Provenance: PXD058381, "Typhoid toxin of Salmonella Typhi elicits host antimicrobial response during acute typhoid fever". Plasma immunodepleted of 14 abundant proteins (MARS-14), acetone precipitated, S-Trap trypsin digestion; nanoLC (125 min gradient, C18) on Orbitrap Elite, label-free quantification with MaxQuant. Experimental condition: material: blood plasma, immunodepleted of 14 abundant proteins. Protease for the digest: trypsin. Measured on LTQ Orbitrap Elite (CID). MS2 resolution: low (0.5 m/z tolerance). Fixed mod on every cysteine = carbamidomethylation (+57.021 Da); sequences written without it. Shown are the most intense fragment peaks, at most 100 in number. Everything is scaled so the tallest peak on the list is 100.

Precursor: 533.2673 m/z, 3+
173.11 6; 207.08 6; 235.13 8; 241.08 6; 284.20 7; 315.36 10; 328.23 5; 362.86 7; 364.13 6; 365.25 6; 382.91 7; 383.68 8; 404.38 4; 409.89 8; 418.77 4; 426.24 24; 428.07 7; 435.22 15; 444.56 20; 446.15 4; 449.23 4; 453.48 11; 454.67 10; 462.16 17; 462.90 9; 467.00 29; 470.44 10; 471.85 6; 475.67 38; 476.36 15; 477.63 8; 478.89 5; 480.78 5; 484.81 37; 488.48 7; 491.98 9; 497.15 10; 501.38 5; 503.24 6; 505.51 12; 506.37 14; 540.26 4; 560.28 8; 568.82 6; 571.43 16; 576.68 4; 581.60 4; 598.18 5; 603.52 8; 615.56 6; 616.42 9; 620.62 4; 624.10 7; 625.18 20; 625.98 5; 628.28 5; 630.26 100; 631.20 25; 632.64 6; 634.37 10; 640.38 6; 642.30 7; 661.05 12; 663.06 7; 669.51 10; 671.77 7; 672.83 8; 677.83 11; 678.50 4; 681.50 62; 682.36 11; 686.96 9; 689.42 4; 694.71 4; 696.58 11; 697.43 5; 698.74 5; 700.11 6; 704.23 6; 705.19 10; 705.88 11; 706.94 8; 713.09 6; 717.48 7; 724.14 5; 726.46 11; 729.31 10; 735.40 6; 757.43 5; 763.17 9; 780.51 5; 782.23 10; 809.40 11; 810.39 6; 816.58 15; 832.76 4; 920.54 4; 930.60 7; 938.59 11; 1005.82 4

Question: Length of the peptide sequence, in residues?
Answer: The peptide has 14 residues.

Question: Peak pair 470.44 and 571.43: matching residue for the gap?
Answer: The match is threonine (T): gap 100.99, residue mass 101.05.

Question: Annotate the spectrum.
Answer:
630.26	y5
475.67	b9-H2O^2
484.81	b9^2
631.20	y5 iso1
444.56	y4
571.43	b5
816.58	y7
435.22	b8^2
726.46	b13^2
470.44	b4
315.36	y3
686.96	y12^2
930.60	y8

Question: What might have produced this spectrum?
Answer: PKEDTPNSVWEPAK
Est. probability: 0.99
Competing matches: none

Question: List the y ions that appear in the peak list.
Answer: y3, y4, y5, y7, y8 and y12.

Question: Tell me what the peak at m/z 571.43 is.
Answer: m/z 571.43 represents b5, namely the first 5 residues (PKEDT), charge 1+.